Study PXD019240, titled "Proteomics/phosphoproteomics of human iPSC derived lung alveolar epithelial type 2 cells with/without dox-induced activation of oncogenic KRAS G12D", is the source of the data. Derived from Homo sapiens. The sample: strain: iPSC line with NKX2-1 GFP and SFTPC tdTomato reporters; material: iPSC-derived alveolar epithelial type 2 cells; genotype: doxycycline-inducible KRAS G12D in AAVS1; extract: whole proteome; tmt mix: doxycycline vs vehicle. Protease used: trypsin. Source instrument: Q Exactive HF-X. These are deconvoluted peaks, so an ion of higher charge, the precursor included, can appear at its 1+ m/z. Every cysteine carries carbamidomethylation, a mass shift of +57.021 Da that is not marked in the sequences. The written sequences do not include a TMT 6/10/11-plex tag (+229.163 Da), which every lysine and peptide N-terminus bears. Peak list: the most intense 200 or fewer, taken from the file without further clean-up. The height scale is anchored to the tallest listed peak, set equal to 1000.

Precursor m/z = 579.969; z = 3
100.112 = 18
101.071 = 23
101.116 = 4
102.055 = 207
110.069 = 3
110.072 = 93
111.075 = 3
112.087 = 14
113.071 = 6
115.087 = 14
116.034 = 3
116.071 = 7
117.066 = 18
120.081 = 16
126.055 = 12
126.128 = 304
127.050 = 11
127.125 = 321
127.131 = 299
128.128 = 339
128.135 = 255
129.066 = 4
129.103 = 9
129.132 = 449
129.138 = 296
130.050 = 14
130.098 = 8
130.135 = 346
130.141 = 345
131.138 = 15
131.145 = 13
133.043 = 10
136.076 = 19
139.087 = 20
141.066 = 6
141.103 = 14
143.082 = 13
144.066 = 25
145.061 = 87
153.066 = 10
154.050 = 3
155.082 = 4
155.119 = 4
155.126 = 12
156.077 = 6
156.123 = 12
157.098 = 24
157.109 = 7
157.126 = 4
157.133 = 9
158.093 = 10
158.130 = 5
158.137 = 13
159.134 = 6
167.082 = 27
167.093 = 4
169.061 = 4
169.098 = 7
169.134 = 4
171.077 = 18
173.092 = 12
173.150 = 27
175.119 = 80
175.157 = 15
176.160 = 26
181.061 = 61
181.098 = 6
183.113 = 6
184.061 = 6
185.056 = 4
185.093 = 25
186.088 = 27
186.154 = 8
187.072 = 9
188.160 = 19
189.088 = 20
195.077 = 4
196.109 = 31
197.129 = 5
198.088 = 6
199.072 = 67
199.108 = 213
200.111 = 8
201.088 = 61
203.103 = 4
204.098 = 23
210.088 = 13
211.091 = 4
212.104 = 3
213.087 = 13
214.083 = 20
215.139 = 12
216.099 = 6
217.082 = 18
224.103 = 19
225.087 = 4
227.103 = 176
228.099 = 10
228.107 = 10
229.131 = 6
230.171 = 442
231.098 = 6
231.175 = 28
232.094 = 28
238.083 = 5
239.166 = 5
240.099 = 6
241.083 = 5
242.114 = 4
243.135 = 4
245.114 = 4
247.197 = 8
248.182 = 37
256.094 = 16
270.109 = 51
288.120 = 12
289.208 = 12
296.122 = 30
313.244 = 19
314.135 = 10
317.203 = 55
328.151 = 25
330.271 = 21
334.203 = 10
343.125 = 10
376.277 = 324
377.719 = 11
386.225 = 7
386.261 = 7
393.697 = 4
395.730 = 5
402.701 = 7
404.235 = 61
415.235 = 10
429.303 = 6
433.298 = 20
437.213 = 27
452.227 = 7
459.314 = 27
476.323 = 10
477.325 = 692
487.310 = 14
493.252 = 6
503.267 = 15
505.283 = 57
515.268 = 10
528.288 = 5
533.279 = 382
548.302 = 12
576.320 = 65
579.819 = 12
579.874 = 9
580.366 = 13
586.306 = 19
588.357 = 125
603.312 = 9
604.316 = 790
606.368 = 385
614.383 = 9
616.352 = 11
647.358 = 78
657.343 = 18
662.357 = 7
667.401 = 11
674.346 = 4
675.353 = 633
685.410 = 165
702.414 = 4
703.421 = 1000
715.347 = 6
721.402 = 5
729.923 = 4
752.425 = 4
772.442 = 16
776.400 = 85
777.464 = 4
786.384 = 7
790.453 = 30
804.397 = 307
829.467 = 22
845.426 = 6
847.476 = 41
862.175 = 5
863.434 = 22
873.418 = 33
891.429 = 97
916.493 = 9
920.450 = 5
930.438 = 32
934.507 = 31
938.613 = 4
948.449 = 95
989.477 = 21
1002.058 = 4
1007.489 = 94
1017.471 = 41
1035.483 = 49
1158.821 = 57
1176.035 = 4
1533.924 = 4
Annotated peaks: 102.06 immonium E, 115.09 int. AA-CO, 117.07 int. SG-CO, 126.13 tag reporter, 127.05 int. SG-H2O, 127.13 tag reporter, 127.13 tag reporter, 128.13 tag reporter, 128.14 tag reporter, 129.13 tag reporter, 129.14 tag reporter, 130.14 tag reporter, 130.14 tag reporter, 131.14 tag reporter, 131.15 tag reporter, 143.08 int. AA, 145.06 int. SG, 157.10 int. SP-CO, 167.08 int. SP-H2O, 173.09 int. EA-CO, 185.09 int. SP, 189.09 int. SE-CO, 199.07 int. SE-H2O, 199.11 int. PE-CO, 200.11 int. PE-CO+i, 201.09 int. EA, 203.10 int. ET-CO, 213.09 int. ET-H2O, 214.08 int. SGS-H2O, 217.08 int. SE, 224.10 int. GSP-H2O, 227.10 int. PE, 228.11 int. PE+i, 230.17 whole tag, 231.10 int. ET, 231.18 whole tag+i, 232.09 int. SGS, 239.17 y2^2, 242.11 int. GSP, 270.11 int. SEA-H2O, 288.12 int. SEA, 289.21 a1, 296.12 int. SPE-H2O, 314.14 int. SPE, 317.20 b1, 328.15 int. PET, 376.28 y1, 386.23 b2-H2O, 395.73 y5^2, 404.24 b2, 415.24 y6-H2O^2, 459.31 y2-H2O, 477.33 y2, 505.28 a3, 515.27 b3-H2O, 533.28 b3, 576.32 a4, 586.31 b4-H2O, 588.36 y3-H2O, 603.31 y10^2, 604.32 b4, 606.37 y3, 647.36 a5, 657.34 b5-H2O, 675.35 b5, 685.41 y4-H2O, 703.42 y4, 772.44 y5-H2O, 776.40 a6, 786.38 b6-H2O, 790.45 y5, 804.40 b6, 829.47 y6-H2O, 847.48 y6, 863.43 a7, 873.42 b7-H2O, 891.43 b7, 916.49 y7-H2O, 920.45 a8, 930.44 b8-H2O, 934.51 y7, 948.45 b8, 1007.49 a9, 1017.47 b9-H2O, 1035.48 b9
Candidate: SSEAAESGSPETK (99%)
PTMs: only the fixed ones; Formula: C66[13C]8H122N16[15N]2O29; Calculated mass: 1736.8834 Da; Cleavages seen: 12 of 12; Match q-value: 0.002; Measured neutral mass: 1736.885 Da; Peptide ends: one end was not made by the enzyme; Residues whose order the peaks leave open: none